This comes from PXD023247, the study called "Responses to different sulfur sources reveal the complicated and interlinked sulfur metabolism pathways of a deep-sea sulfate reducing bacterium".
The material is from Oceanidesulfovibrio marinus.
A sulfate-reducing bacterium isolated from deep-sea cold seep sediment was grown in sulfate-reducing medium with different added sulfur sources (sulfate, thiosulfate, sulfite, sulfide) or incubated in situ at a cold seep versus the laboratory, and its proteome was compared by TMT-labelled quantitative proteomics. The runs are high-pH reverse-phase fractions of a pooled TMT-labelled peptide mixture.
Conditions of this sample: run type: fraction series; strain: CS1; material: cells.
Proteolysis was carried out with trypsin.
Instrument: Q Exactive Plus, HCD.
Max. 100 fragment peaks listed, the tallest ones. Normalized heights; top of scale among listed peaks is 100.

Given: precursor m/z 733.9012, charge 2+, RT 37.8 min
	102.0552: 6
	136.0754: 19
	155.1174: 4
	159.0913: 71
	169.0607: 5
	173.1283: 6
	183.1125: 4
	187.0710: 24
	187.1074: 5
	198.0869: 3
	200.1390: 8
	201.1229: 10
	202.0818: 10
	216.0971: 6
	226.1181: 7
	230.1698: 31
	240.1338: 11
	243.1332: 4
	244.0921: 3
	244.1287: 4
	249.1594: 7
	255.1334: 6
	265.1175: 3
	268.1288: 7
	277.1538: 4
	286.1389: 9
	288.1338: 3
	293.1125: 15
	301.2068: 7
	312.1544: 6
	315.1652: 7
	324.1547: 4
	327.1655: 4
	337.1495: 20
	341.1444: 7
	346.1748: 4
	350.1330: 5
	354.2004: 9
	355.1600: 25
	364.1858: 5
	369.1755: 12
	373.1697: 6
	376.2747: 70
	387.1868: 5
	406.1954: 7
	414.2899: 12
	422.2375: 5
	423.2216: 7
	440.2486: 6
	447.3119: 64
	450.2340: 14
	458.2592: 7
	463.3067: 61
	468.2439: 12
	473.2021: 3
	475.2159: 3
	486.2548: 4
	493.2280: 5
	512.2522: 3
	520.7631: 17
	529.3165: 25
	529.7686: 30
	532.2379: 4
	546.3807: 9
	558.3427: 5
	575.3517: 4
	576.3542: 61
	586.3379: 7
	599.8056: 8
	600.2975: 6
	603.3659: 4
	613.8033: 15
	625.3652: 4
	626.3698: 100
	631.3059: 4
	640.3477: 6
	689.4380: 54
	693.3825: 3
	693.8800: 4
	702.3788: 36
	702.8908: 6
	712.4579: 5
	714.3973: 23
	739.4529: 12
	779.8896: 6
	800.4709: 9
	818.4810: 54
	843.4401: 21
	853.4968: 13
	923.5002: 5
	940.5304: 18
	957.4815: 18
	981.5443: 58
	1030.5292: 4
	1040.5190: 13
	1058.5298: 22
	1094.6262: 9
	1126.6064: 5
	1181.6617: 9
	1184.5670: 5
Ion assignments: a1 at 102.0552, Imm-Y at 136.0754, b2-H2O at 169.0607, b2 at 187.0710, int GVS-H2O at 226.1181, whole tag at 230.1698, int GVS at 244.1287, b3-H2O at 268.1288, b3 at 286.1389, int SLY-H2O at 346.1748, b4-H2O at 355.1600, int SLY at 364.1858, b4 at 373.1697, y1 at 376.2747, int LYE at 406.1954, y2 at 447.3119, a5 at 458.2592, b5-H2O at 468.2439, b5 at 486.2548, int SLYE at 493.2280, y3-H2O at 558.3427, y3 at 576.3542, b6-H2O at 631.3059, y4 at 689.4380, y5-H2O at 800.4709, y5 at 818.4810, y6 at 981.5443, y7 at 1094.6262, y8 at 1181.6617
Putative peptide: EGVSLYELEAK(tmt)
Estimated probability: 99%
Modifications: a TMT 6/10/11-plex tag on K11; Monoisotopic mass: 1465.7867 Da; Precursor error: +0.8 ppm; Matched intensity: 41%; Backbone bonds with an ion: 9 of 10; Protein's organism: Oceanidesulfovibrio marinus; Neutral mass: 1465.788 Da; Order taken from the database: E1-G2